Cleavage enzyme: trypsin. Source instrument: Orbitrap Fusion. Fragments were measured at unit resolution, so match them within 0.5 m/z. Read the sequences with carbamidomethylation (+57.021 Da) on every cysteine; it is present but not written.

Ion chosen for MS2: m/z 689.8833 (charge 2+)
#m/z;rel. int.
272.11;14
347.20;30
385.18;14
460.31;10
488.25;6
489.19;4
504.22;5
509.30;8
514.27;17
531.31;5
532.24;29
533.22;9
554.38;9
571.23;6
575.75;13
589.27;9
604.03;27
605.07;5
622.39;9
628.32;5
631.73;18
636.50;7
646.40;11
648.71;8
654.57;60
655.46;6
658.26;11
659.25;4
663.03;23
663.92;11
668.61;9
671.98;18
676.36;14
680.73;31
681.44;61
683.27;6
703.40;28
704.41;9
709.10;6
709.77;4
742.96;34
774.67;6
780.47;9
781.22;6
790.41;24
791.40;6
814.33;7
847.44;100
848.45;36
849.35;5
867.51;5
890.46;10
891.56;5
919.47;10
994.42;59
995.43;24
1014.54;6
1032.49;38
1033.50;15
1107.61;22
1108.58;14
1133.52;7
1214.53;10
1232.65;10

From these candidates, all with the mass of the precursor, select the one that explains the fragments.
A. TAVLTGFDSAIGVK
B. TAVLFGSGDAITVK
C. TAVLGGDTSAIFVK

Option B. Matched b and y ion counts: 8 for A, 20 for B and 9 for C.

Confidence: secure, 99%
Ions assigned:
m/z 272.11: b(3)
m/z 347.20: y(3)
m/z 385.18: b(4)
m/z 460.31: y(4)
m/z 504.22: a(5)
m/z 514.27: b(5)-H2O or y(5)-NH3
m/z 531.31: y(5)
m/z 532.24: b(5)
m/z 533.22: b(5) 13C
m/z 554.38: y(11)++
m/z 571.23: b(6)-H2O
m/z 589.27: b(6)
m/z 604.03: y(12)++
m/z 628.32: y(6)-H2O
m/z 646.40: y(6)
m/z 658.26: b(7)-H2O
m/z 659.25: b(7)-H2O 13C
m/z 676.36: b(7)
m/z 680.73: prec-H2O++
m/z 703.40: y(7)
m/z 704.41: y(7) 13C
m/z 790.41: y(8)
m/z 791.40: y(8) 13C
m/z 847.44: y(9)
m/z 919.47: b(10)
m/z 994.42: y(10)
m/z 995.43: y(10) 13C
m/z 1014.54: b(11)-H2O
m/z 1032.49: b(11)
m/z 1033.50: b(11) 13C
m/z 1107.61: y(11)
m/z 1108.58: y(11) 13C
m/z 1133.52: b(12)
m/z 1214.53: b(13)-H2O
m/z 1232.65: b(13)